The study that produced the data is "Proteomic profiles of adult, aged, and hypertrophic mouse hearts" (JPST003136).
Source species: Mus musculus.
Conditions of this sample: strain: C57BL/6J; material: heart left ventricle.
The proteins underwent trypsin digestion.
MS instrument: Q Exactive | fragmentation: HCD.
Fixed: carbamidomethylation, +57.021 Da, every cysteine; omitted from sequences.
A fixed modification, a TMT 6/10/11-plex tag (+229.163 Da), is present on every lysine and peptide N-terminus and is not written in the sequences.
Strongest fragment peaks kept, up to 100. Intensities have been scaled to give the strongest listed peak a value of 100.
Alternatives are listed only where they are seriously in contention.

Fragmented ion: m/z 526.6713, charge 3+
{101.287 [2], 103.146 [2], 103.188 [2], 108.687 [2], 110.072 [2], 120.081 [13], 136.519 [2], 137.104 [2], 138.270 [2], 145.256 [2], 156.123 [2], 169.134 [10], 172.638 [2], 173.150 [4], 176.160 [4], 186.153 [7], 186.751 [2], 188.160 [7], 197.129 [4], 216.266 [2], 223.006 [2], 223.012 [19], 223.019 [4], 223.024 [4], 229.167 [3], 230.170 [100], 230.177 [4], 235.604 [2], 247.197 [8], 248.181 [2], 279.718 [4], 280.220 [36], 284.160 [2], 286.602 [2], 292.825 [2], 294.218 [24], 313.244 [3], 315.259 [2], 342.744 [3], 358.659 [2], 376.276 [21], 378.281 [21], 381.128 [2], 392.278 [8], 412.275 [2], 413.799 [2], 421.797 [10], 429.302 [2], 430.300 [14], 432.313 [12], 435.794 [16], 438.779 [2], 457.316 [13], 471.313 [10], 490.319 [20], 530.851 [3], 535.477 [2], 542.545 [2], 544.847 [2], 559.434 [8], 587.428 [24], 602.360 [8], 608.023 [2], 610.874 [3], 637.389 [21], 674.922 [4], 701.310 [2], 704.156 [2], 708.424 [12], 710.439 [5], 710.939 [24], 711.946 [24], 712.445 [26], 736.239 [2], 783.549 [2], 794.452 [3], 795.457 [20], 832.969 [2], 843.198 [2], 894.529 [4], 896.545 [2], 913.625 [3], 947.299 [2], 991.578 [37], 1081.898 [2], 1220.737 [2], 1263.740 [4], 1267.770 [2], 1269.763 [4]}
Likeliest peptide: KPVSAFNK
Confidence: firm
Modified residues: only the fixed ones
Monoisotopic mass: 1576.9909 Da
Precursor mass error: +0.7 ppm
Explained intensity: 48%
Bonds covered: 7 of 7
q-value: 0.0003
From protein: Myosin-binding protein C, cardiac-type (Mybpc3, O70468)
Residues: 7-14
Observed mass: 1576.992 Da
Residues the ladder does not order: none
Ion assignments: 120.081 [F immonium]; 230.170 [tag ion]; 284.160 [internal PVS]; 294.218 [b(1)²⁺]; 342.744 [b(2)²⁺]; 376.276 [y(1)]; 392.278 [b(3)²⁺]; 435.794 [b(4)²⁺]; 471.313 [b(5)²⁺]; 490.319 [y(2)]; 544.847 [b(6)²⁺]; 559.434 [a(1)]; 587.428 [b(1)]; 637.389 [y(3)]; 708.424 [y(4)]; 783.549 [b(3)]; 795.457 [y(5)]; 894.529 [y(6)]; 991.578 [y(7)]